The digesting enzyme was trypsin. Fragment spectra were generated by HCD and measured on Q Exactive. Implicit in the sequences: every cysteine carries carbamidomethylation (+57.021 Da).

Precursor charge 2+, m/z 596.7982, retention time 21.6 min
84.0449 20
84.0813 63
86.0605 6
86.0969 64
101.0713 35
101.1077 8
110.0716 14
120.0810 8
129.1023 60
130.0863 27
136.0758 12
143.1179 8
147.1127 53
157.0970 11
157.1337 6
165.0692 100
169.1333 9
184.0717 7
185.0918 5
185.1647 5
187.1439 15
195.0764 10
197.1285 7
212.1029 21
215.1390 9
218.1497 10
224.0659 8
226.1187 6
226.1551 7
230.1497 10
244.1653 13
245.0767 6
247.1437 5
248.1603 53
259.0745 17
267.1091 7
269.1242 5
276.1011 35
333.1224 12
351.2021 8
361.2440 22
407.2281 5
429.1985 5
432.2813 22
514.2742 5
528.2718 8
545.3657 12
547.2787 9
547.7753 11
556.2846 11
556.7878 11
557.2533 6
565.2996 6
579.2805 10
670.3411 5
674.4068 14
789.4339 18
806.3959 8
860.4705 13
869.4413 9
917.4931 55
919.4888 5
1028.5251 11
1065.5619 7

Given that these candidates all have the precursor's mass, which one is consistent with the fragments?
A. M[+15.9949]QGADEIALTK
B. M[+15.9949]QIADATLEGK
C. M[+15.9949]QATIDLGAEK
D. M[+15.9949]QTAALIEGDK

M[+15.9949]QGADEIALTK, candidate A.

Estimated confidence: almost certain
Assignments: immonium E-H2O (84.0449), immonium K-NH3 (84.0813), immonium L/I (86.0969), immonium Q (101.0713), immonium K (101.1077), y1-H2O+ (129.1023), y1-NH3+ (130.0863), y1+ (147.1127), internal LT-CO (187.1439), internal LT-H2O (197.1285), b2-CH4SO+ (212.1029), internal LT (215.1390), y2-H2O+ (230.1497), internal DE (245.0767), y2+ (248.1603), b2-NH3+ (259.0745), b3-CH4SO+ (269.1242), b2+ (276.1011), b3+ (333.1224), y3+ (361.2440), internal ADEI (429.1985), y4+ (432.2813), y10-H2O++ (514.2742), y5+ (545.3657), y6+ (674.4068), y7+ (789.4339), y8+ (860.4705), y9+ (917.4931), y10-NH3+ (1028.5251)